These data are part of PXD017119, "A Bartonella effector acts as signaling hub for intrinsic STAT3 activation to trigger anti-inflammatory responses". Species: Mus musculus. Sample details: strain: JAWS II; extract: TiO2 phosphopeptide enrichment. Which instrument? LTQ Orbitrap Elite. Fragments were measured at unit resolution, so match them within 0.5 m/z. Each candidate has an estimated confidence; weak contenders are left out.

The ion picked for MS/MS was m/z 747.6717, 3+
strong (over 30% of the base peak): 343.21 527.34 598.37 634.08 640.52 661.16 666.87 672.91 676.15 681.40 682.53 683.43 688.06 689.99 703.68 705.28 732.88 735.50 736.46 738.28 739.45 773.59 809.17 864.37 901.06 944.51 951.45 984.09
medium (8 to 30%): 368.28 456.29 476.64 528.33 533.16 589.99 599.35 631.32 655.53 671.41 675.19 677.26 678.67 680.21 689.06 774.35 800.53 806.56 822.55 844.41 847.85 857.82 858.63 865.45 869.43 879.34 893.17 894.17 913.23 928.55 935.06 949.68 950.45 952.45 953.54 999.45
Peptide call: KQEFM(ox)S(ph)DTNLSEHAAIPAR (prob. 0.70); alternatively KQEFM(ox)SDT(ph)NLSEHAAIPAR (prob. 0.25)
Protein's organism: Mus musculus | Measured neutral mass: 2239.993 Da
Labelled peaks under the best match:
343.21  y3+
456.29  y4+
527.34  y5+
598.37  y6+
735.50  y7+
951.45  y9+
589.99  y11++
928.55  y16++
822.55  b13++
857.82  b14++
773.59  b13-H3PO4++
844.41  b15-H3PO4++
901.06  b16-H3PO4++
368.28  y7++ or b3-H2O+
533.16  b4+ or y10++
640.52  y12++ or b11-H3PO4++
680.21  b5+ or b11-H2O++
705.28  y18+++ or b12-H3PO4++
864.37  y8+ or b7-H3PO4+
949.68  b17-H3PO4++ or b16++
528.33  y5+ isotope
599.35  y6+ isotope
952.45  y9+ isotope